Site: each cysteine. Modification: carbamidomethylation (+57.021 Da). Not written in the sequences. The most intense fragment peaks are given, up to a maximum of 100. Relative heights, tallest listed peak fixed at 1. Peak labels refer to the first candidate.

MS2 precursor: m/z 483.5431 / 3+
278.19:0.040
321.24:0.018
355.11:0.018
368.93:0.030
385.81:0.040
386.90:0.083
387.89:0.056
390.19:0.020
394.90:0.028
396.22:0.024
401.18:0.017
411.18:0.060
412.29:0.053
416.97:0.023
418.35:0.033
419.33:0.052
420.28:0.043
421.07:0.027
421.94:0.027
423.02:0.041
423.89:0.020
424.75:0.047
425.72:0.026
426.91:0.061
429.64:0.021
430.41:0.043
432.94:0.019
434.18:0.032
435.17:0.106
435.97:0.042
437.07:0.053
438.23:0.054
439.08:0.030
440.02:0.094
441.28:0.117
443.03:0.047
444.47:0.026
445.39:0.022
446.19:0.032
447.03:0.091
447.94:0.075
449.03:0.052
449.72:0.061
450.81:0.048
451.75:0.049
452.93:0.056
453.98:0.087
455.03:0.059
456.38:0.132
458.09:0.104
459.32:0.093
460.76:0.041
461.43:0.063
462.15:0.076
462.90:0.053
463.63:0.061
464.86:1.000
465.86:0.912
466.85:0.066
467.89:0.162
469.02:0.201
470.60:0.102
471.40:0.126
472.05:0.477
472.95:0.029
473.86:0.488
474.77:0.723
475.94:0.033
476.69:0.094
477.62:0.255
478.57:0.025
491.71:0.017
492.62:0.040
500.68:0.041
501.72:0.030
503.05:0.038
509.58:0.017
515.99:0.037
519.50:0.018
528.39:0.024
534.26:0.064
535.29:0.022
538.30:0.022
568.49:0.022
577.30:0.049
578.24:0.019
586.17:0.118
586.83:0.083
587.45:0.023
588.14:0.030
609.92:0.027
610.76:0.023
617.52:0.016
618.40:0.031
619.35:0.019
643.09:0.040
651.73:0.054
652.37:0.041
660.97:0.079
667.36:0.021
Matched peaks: 464.86 y4, 586.83 y10 2+, 386.90 b7-H3PO4 2+, 472.05 b9-H3PO4 2+, 477.62 precursor-H2O 3+
Candidates:
1. FEIEAS(ph)LNGNM(ox)K (0.30)
Neutral mass: 1447.607 Da

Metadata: The sample was sourced from Mus musculus. Note that the instrument was LTQ Orbitrap Elite. Fragment m/z values are accurate only to about 0.5.